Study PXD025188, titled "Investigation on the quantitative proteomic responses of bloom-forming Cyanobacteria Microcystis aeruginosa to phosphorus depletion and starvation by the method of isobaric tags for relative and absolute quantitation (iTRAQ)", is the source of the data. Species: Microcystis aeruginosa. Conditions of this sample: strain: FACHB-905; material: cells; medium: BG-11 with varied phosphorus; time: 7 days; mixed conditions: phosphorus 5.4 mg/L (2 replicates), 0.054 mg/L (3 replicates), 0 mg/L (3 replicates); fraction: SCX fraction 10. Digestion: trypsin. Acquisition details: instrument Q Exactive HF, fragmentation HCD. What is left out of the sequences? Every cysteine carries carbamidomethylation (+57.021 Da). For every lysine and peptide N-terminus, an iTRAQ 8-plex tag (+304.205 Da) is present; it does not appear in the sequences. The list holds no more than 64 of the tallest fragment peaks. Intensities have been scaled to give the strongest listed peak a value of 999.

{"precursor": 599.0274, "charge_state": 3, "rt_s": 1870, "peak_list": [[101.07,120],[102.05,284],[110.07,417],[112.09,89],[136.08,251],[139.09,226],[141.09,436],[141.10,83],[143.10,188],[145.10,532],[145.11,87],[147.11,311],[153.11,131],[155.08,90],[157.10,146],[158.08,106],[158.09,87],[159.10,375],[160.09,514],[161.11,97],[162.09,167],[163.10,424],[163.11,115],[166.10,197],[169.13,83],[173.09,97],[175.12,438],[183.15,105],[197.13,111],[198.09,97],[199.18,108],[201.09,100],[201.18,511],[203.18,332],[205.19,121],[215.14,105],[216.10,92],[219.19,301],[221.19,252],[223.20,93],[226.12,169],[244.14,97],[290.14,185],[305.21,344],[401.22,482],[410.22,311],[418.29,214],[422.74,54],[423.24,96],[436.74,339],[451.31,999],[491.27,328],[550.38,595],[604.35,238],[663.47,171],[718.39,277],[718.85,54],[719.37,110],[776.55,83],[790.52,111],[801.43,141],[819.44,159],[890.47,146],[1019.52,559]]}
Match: GELNTAELLVK (99%)
Molecular formula: C66[13C]14H139N19[15N]2O24
Calculated monoisotopic mass: 1794.0712 Da
Precursor mass error: -6.0 ppm
Cleavages seen: 9 of 10
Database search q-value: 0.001
Protein match: Acetolactate synthase (ilvB, B0JPB2)
Position in protein: 2-12
Peak annotations:
  102.05 immonium E
  305.21 intact tag
  451.31 y1
  491.27 b2
  550.38 y2
  604.35 b3
  663.47 y3
  718.39 b4
  776.55 y4
  801.43 b5-18
  819.44 b5
  890.47 b6
  1019.52 b7